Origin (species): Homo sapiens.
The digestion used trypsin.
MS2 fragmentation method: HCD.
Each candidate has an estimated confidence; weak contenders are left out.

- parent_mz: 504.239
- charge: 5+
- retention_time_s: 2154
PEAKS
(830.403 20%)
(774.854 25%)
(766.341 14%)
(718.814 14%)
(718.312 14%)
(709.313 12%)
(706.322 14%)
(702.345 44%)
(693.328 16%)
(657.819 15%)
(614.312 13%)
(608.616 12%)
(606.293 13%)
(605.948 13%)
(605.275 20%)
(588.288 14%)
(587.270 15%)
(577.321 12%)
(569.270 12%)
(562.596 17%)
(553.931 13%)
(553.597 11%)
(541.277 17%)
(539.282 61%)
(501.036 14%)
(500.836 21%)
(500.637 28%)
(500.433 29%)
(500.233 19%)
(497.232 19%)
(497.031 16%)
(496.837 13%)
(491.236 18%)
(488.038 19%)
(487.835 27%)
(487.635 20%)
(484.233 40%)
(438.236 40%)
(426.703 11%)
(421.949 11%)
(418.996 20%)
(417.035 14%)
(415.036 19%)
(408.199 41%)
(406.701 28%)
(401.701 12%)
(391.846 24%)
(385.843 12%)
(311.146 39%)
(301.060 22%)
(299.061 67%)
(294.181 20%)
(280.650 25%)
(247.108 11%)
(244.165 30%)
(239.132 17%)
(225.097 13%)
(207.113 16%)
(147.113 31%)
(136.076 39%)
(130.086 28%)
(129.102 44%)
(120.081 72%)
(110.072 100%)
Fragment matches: immonium H = 110.072; immonium F = 120.081; y(5) = 539.282; y(1)-H2O = 129.102; y(6) = 702.345; b(4)-H2O = 408.199; y(4) = 438.236; y(8)^2 = 484.233; immonium Y = 136.076; b(3)-H2O = 311.146; y(1) = 147.113; y(1)-NH3 = 130.086; prec-H2O^5 = 500.637; y(7)-H2O^2 = 406.701; prec-NH3^5 = 500.836; y(7) = 830.403; y(2) = 294.181; b(7)-H2O = 693.328; prec-NH3^5+i = 501.036; b(16)^3 = 605.948; int. SH = 225.097; b(6)-H2O = 606.293; y(10)^2 = 614.312
Matches:
1. N[+0.9840]GRPPTSHSMHSFLHQYTGSFK (85%)
2. something else (15%)
Modified residues: deamidation on N1
Elemental formula: C111H161N33O33S
Intensity explained: 51%
Backbone bonds with an ion: 8 of 21
Measured neutral mass: 2516.159 Da